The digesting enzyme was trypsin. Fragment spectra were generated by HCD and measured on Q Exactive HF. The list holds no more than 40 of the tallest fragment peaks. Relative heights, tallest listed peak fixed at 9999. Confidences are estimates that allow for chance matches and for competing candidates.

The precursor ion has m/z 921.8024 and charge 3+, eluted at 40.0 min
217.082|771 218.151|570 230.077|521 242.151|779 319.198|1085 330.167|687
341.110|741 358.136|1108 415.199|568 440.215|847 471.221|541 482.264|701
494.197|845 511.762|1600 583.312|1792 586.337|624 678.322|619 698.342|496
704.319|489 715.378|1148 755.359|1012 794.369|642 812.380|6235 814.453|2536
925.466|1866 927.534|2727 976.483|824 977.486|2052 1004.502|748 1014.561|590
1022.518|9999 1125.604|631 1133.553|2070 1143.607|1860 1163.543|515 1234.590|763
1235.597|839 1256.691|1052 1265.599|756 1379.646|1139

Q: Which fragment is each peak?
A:
y2 +AK	218.151
y3 +T	319.198
y4 +Y	482.264
y5 +T	583.312
y6 +D	698.342
y7 +G	755.359
y8 +G	812.380
y9 +I	925.466
y10 +P	1022.518
y10(2+)	511.762
y12 +DQ	1265.599
y13 +N	1379.646
b5	586.337
b6 +E	715.378
b7 +V	814.453
b8 +I	927.534
b9 +S	1014.561
b10 +E	1143.607
b11 +L	1256.691
y8-H2O	794.369
y10-H2O	1004.502
y11-NH3	1133.553
b10-H2O	1125.604
SE internal	217.082
ND internal	230.077
LQ internal	242.151
ISE internal	330.167
QND internal	358.136
WEV internal	415.199
PIGGD internal	440.215
LQND internal	471.221

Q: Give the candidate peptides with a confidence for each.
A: {"LGTKWEVISELQNDQPIGGDTYTAK": 0.99}

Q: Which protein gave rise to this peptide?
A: Collagen type VI alpha 6 chain (COL6A6, A0A4X1UYQ5), residues 864 to 888 (shared; other genes: 8).

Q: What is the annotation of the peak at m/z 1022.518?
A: The ion y10 gives the peak at m/z 1022.518; it corresponds to the last 10 residues (PIGGDTYTAK), charge 1+.

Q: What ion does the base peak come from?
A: mz=1022.518; ion=y10; description=the last 10 residues (PIGGDTYTAK), charge 1+